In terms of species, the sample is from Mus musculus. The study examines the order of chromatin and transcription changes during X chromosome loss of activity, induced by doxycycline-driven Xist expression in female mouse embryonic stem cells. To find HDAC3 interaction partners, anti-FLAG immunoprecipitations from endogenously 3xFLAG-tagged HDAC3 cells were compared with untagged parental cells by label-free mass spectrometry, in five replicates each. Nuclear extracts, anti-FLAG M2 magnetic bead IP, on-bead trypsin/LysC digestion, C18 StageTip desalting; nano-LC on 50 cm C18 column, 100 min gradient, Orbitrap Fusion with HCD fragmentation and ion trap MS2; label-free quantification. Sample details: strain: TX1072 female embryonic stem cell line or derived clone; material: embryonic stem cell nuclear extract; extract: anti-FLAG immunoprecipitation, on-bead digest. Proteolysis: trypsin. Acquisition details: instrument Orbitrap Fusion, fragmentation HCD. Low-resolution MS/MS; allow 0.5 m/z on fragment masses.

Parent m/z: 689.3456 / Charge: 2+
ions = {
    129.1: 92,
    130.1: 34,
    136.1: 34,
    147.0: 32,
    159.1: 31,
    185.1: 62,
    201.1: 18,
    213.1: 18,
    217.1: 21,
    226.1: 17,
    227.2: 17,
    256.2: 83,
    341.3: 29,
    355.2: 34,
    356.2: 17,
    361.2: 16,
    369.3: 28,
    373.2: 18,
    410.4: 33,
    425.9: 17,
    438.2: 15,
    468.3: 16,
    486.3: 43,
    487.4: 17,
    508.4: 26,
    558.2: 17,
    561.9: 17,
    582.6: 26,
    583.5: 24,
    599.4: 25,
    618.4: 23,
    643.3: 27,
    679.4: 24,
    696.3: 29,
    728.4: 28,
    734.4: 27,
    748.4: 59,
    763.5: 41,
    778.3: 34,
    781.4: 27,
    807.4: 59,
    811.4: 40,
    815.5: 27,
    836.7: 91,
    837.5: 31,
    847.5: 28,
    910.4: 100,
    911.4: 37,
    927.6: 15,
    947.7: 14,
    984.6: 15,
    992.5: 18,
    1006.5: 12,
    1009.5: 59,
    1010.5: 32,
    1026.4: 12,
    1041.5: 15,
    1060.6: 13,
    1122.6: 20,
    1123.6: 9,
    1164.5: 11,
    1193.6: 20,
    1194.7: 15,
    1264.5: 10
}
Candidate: IAALVVDNGSGMCK
Certainty: very strong, 99%
Competing matches: -
Calculated monoisotopic mass: 1376.6792 Da
Observed mass: 1376.677 Da
Cleavage: one end was not made by the enzyme
Assignments: 910.4 [y9], 129.1 [y1-H2O], 256.2 [b3], 185.1 [b2], 1009.5 [y10], 811.4 [y8], 911.4 [y9 iso1], 1010.5 [y10 iso1], 147.0 [y1], 696.3 [y7], 341.3 [a4], 369.3 [b4], 1193.6 [y12], 1122.6 [y11], 561.9 [y11²⁺], 468.3 [b5], 1194.7 [y12 iso1], 438.2 [y4], 1264.5 [y13], 1123.6 [y11 iso1]